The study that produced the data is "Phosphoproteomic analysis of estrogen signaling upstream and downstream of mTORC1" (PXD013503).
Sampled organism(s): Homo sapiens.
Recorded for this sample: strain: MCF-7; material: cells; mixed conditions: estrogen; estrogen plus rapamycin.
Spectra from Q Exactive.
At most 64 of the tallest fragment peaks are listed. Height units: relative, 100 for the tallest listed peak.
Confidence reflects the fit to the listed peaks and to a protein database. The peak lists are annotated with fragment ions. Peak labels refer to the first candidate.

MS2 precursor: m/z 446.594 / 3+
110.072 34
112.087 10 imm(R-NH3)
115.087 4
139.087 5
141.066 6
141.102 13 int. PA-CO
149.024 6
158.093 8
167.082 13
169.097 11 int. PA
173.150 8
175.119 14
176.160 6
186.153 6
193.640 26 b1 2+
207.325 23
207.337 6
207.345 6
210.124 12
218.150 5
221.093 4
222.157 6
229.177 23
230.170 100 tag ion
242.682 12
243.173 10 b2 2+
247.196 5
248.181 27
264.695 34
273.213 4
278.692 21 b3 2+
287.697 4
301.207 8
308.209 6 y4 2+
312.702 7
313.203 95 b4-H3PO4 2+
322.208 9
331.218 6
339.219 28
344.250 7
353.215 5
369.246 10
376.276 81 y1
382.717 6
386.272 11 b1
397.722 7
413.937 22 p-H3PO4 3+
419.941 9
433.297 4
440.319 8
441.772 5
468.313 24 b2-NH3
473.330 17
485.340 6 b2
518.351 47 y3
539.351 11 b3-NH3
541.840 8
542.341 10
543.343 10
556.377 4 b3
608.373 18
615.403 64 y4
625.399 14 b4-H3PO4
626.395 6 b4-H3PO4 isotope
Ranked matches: {"(+229.16)-RVAS(+79.97)PAAK(+229.16)": "almost certain"}
Modifications: a TMT 6/10/11-plex tag on the N-terminus, phosphorylation on S4 and a TMT 6/10/11-plex tag on K8; Elemental formula: C50[13C]8H103N14[15N]2O17P; Calculated mass: 1336.7634 Da; Share of listed intensity explained: 56%; Species: Homo sapiens; Precursor neutral mass: 1336.760 Da